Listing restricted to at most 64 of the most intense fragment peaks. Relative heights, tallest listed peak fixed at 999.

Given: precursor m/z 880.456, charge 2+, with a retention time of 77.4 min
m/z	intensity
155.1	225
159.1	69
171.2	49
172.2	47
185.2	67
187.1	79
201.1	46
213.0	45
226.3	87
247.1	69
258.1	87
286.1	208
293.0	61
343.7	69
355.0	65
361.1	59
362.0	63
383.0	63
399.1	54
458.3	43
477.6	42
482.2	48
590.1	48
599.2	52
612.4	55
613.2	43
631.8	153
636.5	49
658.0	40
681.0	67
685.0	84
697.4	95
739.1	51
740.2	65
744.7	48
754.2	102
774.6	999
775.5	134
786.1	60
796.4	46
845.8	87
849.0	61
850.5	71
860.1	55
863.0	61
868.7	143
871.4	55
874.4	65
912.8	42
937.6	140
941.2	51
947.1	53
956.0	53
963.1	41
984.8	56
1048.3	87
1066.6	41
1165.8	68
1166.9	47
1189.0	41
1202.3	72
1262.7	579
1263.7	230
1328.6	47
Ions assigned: a(2) 185.2, y(2)-H2O 286.1, y(11)^2 631.8, y(12)^2 697.4, y(14)^2 774.6, y(7) 850.5, y(8) 937.6, y(9) 1066.6, y(10) 1165.8, y(10) M+1 1166.9, y(11) 1262.7, y(11) M+1 1263.7
Proposed peptide: LVPGMPVESFTQIGER
P(correct): 99%
Formula: C78H126N20O24S; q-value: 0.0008; Stretches of unproven order: L1-V2, P3-G4, F10-R16

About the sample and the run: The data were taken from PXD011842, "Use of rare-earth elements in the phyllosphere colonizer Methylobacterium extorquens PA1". The biological material was derived from Methylorubrum extorquens PA1. Experimental condition: strain: PA1; material: bacterial cells; setting: in planta (Arabidopsis thaliana phyllosphere). Protease: trypsin. Mass spectrometer Orbitrap Fusion, fragmentation HCD. Fragment m/z values are accurate only to about 0.5.